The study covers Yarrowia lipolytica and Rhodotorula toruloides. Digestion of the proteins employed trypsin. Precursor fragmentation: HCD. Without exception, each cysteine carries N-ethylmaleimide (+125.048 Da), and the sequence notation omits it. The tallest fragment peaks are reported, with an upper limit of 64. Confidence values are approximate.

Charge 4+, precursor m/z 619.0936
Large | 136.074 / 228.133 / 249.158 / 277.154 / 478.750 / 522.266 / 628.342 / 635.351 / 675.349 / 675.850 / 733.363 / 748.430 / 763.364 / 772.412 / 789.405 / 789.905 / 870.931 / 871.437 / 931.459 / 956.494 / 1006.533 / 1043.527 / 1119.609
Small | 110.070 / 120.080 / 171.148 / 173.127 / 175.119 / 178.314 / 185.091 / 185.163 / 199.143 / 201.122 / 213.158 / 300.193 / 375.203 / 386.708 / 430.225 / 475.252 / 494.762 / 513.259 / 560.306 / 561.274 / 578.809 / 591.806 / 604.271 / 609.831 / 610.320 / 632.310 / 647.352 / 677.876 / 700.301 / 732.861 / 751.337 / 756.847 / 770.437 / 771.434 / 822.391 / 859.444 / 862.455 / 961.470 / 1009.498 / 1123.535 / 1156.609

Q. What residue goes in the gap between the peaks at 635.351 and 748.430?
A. Observed 113.079, residue mass 113.084, matched to leucine or isoleucine (L/I).

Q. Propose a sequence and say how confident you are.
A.
  RTYTLLNSGLVVLSPSPSLYHR (very high, 99%)

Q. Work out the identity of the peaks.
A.
175.119  y1
675.349  y5
772.412  y6
386.708  y6^2+
859.444  y7
430.225  y7^2+
956.494  y8
478.750  y8^2+
1043.527  y9
1156.609  y10
578.809  y10^2+
628.342  y11^2+
677.876  y12^2+
522.266  b4
635.351  b5
748.430  b6
475.252  b8^2+
1006.533  b9
1119.609  b10
560.306  b10^2+
513.259  y9-H2O^2+
494.762  b9-H2O^2+
171.148  internal VV-CO
173.127  internal LS-CO
185.091  internal SP
185.163  internal LV-CO
199.143  internal VV
201.122  internal LS
213.158  internal LV
228.133  internal LN
249.158  internal LY-CO
277.154  internal LY
300.193  internal VLS
110.070  immonium H
136.074  immonium Y